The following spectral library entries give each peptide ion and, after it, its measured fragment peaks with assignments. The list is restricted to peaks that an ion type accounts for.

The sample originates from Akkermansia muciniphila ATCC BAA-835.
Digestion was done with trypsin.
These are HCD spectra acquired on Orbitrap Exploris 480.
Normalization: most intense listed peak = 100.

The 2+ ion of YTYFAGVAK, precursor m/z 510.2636
120.0807 = 5.7 = immonium F, 129.1021 = 14.0 = y1-H2O, 130.0860 = 2.6 = y1-NH3, 136.0755 = 100.0 = immonium Y, 147.1127 = 6.0 = y1
200.1390 = 3.5 = y2-H2O, 218.1497 = 11.1 = y2, 219.1114 = 3.1 = int FA, 228.1338 = 3.1 = int AGV, 237.1231 = 47.5 = a2
247.1077 = 8.1 = b2-H2O, 265.1181 = 16.5 = b2, 276.1335 = 3.6 = int FAG, 283.1434 = 7.0 = int YF-CO, 299.1719 = 2.5 = int AGVA
311.1373 = 4.3 = int YF, 317.2181 = 4.3 = y3, 374.2397 = 14.0 = y4, 382.1770 = 2.0 = int YFA, 410.1717 = 3.6 = b3-H2O
412.1855 = 1.7 = int TYF, 439.1948 = 5.5 = int YFAG, 445.2765 = 24.4 = y5, 592.3447 = 35.4 = y6, 755.4081 = 58.7 = y7
838.4484 = 2.2 = y8-H2O, 856.4562 = 30.1 = y8
Chance of being right: 99%

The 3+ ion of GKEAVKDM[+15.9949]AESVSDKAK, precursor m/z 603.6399
129.1021 = 100.0 = y1-H2O, 130.0868 = 3.2 = y1-NH3, 147.1127 = 7.4 = y1, 169.0972 = 7.2 = b2-NH3, 186.1236 = 35.1 = b2
201.0872 = 4.5 = int EA, 218.1498 = 10.2 = y2, 244.1299 = 2.6 = int KD, 297.1558 = 6.9 = b3-H2O, 315.1662 = 12.2 = b3
329.1816 = 2.8 = int KEA, 331.1612 = 2.4 = int SDK, 346.2448 = 10.1 = y3, 367.7062 = 2.3 = y7^2, 386.2077 = 4.7 = b4
461.2716 = 3.1 = y4, 485.2718 = 7.0 = b5, 538.2572 = 5.0 = b10^2, 548.3041 = 17.6 = y5, 572.7707 = 2.5 = b11-H2O^2
581.7761 = 3.6 = b11^2, 582.3079 = 14.0 = prec-CH4SO^3, 584.6344 = 4.0 = y16^3, 597.6372 = 10.4 = prec-H2O^3, 630.8236 = 3.6 = y12-CH4SO^2
647.3722 = 8.0 = y6, 662.8243 = 16.7 = y12^2, 680.3609 = 2.8 = y13-CH4SO^2, 712.3583 = 12.4 = y13^2, 715.8785 = 7.0 = y14-CH4SO^2
734.4045 = 26.9 = y7, 738.8715 = 3.3 = y14-H2O^2, 747.8771 = 26.6 = y14^2, 780.3998 = 18.9 = y15-CH4SO^2, 803.3935 = 18.3 = y15-H2O^2
812.3987 = 53.5 = y15^2, 831.9032 = 2.4 = b16^2, 863.4464 = 10.3 = y8, 934.4852 = 6.8 = y9, 1081.5154 = 3.6 = y10
1132.5441 = 3.4 = y11-CH4SO, 1196.5476 = 6.8 = y11
Chance of being right: 99%

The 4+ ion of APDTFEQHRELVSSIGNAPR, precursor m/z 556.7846
101.0709 = 10.0 = immonium Q, 102.0549 = 9.6 = immonium E, 110.0713 = 6.2 = immonium H, 120.0807 = 4.5 = immonium F, 141.1021 = 7.5 = a2
173.1283 = 16.2 = int SI-CO, 175.1190 = 9.3 = y1, 201.1237 = 5.5 = int SI, 240.0982 = 5.8 = int EQ-H2O, 255.1448 = 8.5 = y2-NH3
258.1085 = 13.9 = int EQ, 272.1715 = 12.1 = y2, 343.2086 = 11.1 = y3, 457.2519 = 21.6 = y4, 497.2468 = 8.1 = y5-NH3
514.2733 = 100.0 = y5, 606.2728 = 12.3 = b10^2, 662.8188 = 22.4 = b11^2, 712.3517 = 19.8 = b12^2, 714.3878 = 4.9 = y7
746.8613 = 15.6 = b13-H2O^2, 755.8690 = 11.7 = b13^2, 790.3785 = 26.7 = b14-H2O^2, 799.3829 = 14.0 = b14^2, 801.4233 = 7.2 = y8
Chance of being right: 99%